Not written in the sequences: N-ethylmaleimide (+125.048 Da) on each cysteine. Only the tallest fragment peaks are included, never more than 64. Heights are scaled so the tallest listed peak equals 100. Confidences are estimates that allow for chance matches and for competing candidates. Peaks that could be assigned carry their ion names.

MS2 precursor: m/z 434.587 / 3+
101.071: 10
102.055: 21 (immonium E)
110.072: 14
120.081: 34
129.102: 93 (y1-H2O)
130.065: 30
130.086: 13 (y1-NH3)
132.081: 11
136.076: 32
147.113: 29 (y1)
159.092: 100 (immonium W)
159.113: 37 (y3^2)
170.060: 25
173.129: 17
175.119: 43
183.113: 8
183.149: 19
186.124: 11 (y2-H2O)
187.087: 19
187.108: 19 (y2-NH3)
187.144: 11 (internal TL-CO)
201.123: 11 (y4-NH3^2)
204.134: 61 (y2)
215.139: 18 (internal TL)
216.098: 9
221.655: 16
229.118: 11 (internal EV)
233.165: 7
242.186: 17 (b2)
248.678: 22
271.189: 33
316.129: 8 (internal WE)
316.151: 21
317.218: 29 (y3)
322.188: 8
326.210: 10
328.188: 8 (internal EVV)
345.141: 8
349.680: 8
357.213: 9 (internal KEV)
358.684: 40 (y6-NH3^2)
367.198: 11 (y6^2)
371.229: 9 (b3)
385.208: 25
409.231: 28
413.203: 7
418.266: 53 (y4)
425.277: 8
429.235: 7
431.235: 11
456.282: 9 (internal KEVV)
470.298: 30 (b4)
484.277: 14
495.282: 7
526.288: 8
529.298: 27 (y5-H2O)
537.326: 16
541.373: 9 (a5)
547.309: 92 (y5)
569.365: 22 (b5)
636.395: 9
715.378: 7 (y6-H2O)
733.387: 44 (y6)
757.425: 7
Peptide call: LKEVVWETLGK
Certainty: very high, 99%
Other possibilities: none found
PTMs: none | Elemental formula: C61H100N14O17 | Bond coverage: 9 of 10 | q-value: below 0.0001 | Protein: Proteasome-associated protein ECM29 homolog (CG8858, Q9V677) | Residues: 1710-1720 | Organism: Drosophila melanogaster | Measured neutral mass: 1300.739 Da | Residues whose order the peaks leave open: L1-K2

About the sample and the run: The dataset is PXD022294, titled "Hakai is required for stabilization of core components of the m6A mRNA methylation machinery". The analysed material came from Drosophila melanogaster. Sample conditions: strain: S2R+; material: cells; genotype: control knockdown (lacZ dsRNA). Digestion was done with trypsin. Peptides were fragmented with HCD and the spectra were recorded on Q Exactive Plus.